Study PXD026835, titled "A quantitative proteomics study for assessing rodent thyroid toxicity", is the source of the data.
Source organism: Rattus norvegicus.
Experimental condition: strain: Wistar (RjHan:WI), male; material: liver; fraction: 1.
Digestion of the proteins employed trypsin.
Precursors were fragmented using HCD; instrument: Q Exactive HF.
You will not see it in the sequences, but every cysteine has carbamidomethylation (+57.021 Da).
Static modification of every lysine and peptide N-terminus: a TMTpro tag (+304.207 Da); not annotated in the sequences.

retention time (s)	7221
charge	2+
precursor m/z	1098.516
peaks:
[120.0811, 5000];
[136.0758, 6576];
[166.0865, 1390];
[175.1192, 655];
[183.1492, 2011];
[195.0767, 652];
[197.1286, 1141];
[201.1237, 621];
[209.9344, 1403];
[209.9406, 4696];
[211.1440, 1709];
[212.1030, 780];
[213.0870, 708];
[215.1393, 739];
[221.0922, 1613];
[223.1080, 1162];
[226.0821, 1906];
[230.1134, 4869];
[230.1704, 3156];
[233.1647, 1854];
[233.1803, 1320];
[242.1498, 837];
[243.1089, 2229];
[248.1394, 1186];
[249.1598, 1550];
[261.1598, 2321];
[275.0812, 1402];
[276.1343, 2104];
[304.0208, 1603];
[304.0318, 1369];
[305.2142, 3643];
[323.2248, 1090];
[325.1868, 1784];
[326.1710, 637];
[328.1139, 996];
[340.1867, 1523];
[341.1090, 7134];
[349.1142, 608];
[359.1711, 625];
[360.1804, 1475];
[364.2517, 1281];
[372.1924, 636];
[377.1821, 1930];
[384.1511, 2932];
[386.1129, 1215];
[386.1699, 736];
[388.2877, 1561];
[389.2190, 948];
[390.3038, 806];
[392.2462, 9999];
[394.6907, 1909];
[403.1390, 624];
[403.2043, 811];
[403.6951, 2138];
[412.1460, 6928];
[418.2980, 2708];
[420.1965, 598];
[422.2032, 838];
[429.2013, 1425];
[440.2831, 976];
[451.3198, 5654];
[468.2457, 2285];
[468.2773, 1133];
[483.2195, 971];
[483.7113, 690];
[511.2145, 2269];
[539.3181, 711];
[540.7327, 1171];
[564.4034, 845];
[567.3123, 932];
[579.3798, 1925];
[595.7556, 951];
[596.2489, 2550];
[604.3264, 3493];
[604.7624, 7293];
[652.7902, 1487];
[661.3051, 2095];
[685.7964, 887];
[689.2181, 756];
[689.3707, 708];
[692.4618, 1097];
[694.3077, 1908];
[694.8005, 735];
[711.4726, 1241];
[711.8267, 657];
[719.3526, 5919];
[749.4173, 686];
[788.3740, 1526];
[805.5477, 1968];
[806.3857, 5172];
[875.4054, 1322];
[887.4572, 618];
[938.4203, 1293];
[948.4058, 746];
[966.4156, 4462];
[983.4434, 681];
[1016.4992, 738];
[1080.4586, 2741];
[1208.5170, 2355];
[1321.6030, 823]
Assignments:
* 392.2462 = b1
* 136.0758 = Y immonium
* 719.3526 = b4
* 806.3857 = b5
* 120.0811 = F immonium
* 966.4156 = b6
* 305.2142 = tag ion
* 604.3264 = b3
* 1080.4586 = b7
* 1208.5170 = b8
* 377.1821 = internal TQF
* 788.3740 = b5-H2O
* 166.0865 = y1
* 938.4203 = a6
* 364.2517 = a1
* 223.1080 = y2
* 328.1139 = internal PDD
* 389.2190 = internal QFL
* 1321.6030 = b9
* 689.2181 = internal PDDSCN
* 948.4058 = b6-H2O
* 386.1699 = y3
* 359.1711 = internal TQF-H2O
* 403.1390 = internal CNQ
Matches: {"SPDDSCNQLTQFLYGF": "99%"}
Calculated monoisotopic mass: 2195.0166 Da; Explained intensity: 33%; Bond coverage: 11 of 15; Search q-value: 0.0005; Taxon: Rattus norvegicus; Stretches of unproven order: P2-D3, T10-L13